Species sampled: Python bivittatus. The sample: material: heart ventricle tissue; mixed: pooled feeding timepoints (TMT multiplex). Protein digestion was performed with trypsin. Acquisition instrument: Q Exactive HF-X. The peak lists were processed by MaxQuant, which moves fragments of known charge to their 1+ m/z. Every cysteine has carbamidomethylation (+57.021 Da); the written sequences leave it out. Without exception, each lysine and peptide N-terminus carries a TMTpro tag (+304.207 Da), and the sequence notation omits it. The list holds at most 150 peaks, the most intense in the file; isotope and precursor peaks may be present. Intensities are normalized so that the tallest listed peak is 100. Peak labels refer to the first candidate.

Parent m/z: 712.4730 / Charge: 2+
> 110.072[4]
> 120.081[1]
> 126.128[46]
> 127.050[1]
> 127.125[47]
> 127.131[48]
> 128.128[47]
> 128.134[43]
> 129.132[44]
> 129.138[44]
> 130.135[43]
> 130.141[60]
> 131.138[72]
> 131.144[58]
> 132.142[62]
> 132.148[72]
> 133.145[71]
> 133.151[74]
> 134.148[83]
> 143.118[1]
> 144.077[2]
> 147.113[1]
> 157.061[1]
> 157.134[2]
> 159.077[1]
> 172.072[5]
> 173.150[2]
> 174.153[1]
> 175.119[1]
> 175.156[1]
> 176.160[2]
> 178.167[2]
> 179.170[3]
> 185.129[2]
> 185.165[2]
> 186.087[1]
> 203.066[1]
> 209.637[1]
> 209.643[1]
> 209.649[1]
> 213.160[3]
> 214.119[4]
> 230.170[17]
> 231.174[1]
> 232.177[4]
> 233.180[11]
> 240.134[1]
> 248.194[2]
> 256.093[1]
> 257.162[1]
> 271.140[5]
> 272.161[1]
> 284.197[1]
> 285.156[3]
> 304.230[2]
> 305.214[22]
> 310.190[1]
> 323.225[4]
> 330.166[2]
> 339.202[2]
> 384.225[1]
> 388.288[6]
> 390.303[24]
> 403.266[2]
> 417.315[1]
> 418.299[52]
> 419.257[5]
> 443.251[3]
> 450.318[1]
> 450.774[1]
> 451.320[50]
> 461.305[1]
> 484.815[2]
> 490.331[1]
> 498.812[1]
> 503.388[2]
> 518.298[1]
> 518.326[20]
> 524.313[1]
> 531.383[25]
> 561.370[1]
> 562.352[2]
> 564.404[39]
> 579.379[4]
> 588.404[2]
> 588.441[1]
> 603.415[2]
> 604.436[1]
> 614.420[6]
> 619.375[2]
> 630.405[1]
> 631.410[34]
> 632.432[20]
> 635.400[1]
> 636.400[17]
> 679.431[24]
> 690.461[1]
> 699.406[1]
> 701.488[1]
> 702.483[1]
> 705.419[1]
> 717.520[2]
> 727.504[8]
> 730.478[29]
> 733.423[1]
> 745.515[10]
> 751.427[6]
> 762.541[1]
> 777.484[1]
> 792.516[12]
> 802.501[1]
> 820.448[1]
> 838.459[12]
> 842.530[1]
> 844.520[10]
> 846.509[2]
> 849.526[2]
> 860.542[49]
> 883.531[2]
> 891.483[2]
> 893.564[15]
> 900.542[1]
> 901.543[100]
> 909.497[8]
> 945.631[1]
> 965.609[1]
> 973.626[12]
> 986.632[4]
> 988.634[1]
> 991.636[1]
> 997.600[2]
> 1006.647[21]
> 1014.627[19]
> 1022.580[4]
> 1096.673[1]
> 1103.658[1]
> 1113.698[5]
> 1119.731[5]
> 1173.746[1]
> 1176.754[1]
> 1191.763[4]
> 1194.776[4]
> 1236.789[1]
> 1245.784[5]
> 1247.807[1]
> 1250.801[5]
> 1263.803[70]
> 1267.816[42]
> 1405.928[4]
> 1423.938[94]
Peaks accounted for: 451.320 [y1] | 564.404 [y2] | 679.431 [y3] | 792.516 [y4] | 893.564 [y5] | 1006.647 [y6] | 418.299 [b1] | 531.383 [b2] | 632.432 [b3] | 745.515 [b4] | 860.542 [b5] | 973.626 [b6] | 988.634 [y6-H2O] | 614.420 [b3-H2O] | 727.504 [b4-H2O] | 842.530 [b5-H2O] | 390.303 [a1] | 503.388 [a2] | 604.436 [a3] | 717.520 [a4] | 945.631 [a6] | 1423.938 [precursor] | 330.166 [internal TID] | 443.251 [internal LTID] | 305.214 [tag ion] | 126.128 [reporter ion] | 127.125 [reporter ion] | 127.131 [reporter ion] | 128.128 [reporter ion] | 128.134 [reporter ion] | 129.132 [reporter ion] | 129.138 [reporter ion] | 130.135 [reporter ion] | 130.141 [reporter ion] | 131.138 [reporter ion] | 131.144 [reporter ion] | 132.142 [reporter ion] | 132.148 [reporter ion] | 133.145 [reporter ion] | 133.151 [reporter ion] | 134.148 [reporter ion]
Best match: ILTIDIK, near certain
Modifications: only the fixed ones | Molecular formula: C54[13C]14H120N10[15N]4O17 | Monoisotopic mass: 1422.9307 Da | Precursor error: +0.5 ppm | Cleavages seen: 6 of 6 | From protein: DnaJ homolog subfamily B member 4 isoform X1 (DNAJB4, A0A9F5IRT7) | Taxon: Python bivittatus | Measured neutral mass: 1422.931 Da | Order not fixed by the main ion series: none